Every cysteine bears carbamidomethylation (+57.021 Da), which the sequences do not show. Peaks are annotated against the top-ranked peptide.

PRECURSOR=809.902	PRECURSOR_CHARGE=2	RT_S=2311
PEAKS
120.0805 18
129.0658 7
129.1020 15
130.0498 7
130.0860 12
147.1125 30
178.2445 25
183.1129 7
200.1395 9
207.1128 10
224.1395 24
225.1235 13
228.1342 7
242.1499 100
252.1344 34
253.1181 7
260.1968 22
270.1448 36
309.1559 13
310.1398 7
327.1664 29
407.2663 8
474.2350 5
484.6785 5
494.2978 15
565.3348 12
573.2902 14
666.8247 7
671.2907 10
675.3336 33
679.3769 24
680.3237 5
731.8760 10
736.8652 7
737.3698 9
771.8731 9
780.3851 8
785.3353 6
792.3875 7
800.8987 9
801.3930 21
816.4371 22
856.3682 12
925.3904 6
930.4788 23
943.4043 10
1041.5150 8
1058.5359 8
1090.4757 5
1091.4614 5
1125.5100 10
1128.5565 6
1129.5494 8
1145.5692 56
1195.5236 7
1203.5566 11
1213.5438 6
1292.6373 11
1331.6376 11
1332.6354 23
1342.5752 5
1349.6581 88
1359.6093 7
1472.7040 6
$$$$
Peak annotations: none
Proposed peptide: not identified
Precursor neutral mass: 1617.789 Da

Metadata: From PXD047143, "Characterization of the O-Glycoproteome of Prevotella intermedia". Species of origin: Prevotella intermedia ATCC 25611 = DSM 20706. Proteins were proteolysed with trypsin. Acquisition was done on Orbitrap Fusion Lumos.